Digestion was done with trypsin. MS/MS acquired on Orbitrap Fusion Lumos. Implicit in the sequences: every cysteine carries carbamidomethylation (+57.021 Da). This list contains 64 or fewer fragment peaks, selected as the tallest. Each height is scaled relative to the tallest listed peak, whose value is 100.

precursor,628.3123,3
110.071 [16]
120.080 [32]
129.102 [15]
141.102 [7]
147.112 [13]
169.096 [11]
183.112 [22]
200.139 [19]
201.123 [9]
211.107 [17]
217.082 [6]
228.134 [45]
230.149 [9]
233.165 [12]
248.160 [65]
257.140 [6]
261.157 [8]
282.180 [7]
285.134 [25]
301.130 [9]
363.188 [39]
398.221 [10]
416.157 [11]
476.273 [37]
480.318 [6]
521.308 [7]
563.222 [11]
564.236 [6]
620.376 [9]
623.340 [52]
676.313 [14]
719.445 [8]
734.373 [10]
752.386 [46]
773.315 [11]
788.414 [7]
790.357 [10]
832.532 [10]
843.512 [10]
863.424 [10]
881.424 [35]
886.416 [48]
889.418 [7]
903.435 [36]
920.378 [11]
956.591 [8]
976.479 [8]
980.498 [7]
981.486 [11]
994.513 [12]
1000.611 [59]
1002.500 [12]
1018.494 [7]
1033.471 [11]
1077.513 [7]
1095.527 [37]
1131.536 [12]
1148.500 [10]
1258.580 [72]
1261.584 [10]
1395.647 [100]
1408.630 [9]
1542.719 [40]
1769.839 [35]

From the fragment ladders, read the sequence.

Taking the precursor at m/z 628.3123 with its charge of 3+, we get a neutral mass of 1881.915 Da.

From a start of water plus a proton (19.018), the y ions read from the C-terminal end:
y1 147.112: +128.094 = K
y2 248.160: +101.048 = T
y3 363.188: +115.028 = D
y4 476.273: +113.085 = L/I
y5 623.340: +147.067 = F
y6 752.386: +129.046 = E
y7 881.424: +129.038 = E
y8 980.498: +99.074 = V
y9 1095.527: +115.029 = D
y10 1258.580: +163.053 = Y
y11 1395.647: +137.067 = H
y12 1542.719: +147.072 = F
y14 1769.839: +227.120 = a gap consistent with A + R, or L/I + N, or Q + V
From the last y ion to the intact peptide (MH+): 113.08 = L/I

Starting from a proton (1.007), the b series reads from the N-terminus:
b2 228.134: +227.127 = a gap consistent with A + R, or L/I + N, or Q + V
b(n) 788.414: +560.280 = an unassigned stretch
b(n) 903.435: +115.021 = D
b(n) 1002.500: +99.065 = V
b(n) 1131.536: +129.036 = E

Given the precursor mass, the b ion at 228.134 and the y ion at 1769.839 break bonds that are 114.04 apart: N
Given the precursor mass, the b ion at 228.134 and the y ion at 1542.719 break bonds that are 113.08 apart: L/I

The peptide in the match is LNIFHYDVEEFLDTK, at 1881.915 Da by calculation. Caveat: nothing in these steps tells L from I.

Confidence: confident
Matched peaks:
147.112	y1
248.160	y2
363.188	y3
476.273	y4
623.340	y5
752.386	y6
881.424	y7
980.498	y8
1095.527	y9
1258.580	y10
1395.647	y11
1542.719	y12
1769.839	y14
228.134	b2
788.414	b6
903.435	b7
1002.500	b8
1131.536	b9
129.102	y1-18
230.149	y2-18
734.373	y6-18
863.424	y7-18
1077.513	y9-18
211.107	b2-17
886.416	b7-17
200.139	a2
217.082	internal DT
233.165	internal IF-28
257.140	internal FH-28
261.157	internal IF
285.134	internal FH
301.130	internal HY
398.221	internal IFH
416.157	internal HYD
563.222	internal FHYD
110.071	immonium H
120.080	immonium F